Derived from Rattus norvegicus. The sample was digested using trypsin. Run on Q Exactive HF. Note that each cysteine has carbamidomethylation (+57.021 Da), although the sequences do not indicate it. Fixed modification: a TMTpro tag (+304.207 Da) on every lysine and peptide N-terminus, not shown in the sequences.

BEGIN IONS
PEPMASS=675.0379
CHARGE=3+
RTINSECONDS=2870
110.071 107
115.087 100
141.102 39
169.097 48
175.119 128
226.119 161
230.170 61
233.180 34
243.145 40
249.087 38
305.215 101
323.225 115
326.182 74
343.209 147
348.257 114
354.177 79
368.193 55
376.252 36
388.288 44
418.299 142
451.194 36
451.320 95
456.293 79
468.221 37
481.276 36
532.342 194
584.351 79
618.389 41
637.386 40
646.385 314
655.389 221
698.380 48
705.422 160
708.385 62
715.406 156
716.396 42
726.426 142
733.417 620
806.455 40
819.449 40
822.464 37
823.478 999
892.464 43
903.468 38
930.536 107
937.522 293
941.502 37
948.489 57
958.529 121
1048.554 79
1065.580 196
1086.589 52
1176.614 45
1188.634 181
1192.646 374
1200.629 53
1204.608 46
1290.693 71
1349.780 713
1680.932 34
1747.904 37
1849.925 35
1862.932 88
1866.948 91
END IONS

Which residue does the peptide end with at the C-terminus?
R, that is, arginine.

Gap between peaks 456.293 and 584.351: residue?
The spacing comes out at 128.058. That corresponds to glutamine (Q), residue mass 128.059.

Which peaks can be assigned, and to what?
y(1) +R at 175.119; y(3) +PA at 343.209; y(4) +L at 456.293; y(5) +Q at 584.351; y(6) +A at 655.389; y(7) +A at 726.426; y(8) +P at 823.478; y(9) +N at 937.522; y(10) +Q at 1065.580; y(12) +PQ at 1290.693; b(1) +L at 418.299; b(2) +N at 532.342; b(3) +N at 646.385; b(4) +S at 733.417; b(6) +PQ at 958.529; b(7) +Q at 1086.589; b(8) +N at 1200.629; y(3)-NH3 at 326.182; y(8)-NH3 at 806.455; y(10)-NH3 at 1048.554; y(11)-NH3 at 1176.614; b(4)-H2O at 715.406; b(4)-NH3 at 716.396; b(6)-NH3 at 941.502; a(3) at 618.389; a(4) at 705.422; a(6) at 930.536; PA-CO internal at 141.102; PA internal at 169.097; PQ internal at 226.119; PQQ internal at 354.177; PAAQ internal at 368.193; PQQN internal at 468.221; PAAQL internal at 481.276; tag ion at 305.215

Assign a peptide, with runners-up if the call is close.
{"LNNSPQQNPAAQLPAR": "secure"}

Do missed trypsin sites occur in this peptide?
None.

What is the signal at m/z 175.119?
The peak at m/z 175.119 is the ion y(1), which here means the last residue (R), charge 1+.

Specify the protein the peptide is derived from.
Unconventional myosin-VI (Myo6, A0A8I6ACM8), residues 1152 to 1167 (shared; other genes: 1).